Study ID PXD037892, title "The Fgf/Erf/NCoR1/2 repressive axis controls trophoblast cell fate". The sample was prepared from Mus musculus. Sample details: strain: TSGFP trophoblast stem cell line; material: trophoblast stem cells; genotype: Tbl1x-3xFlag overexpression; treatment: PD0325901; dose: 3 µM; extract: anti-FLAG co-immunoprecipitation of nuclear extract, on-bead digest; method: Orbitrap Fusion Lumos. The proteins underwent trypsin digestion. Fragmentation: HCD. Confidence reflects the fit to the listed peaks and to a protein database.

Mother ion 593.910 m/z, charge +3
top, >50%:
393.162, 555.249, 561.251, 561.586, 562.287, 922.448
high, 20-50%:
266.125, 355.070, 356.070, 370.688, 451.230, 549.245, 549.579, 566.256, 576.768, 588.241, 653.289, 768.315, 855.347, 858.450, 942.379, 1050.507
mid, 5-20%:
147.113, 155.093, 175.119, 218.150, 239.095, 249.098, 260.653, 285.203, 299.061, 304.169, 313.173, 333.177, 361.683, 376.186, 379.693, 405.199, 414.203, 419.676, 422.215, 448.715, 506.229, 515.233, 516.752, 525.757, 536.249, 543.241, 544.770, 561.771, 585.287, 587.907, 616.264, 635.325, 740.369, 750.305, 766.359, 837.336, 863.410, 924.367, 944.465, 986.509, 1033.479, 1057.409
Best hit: no reliable match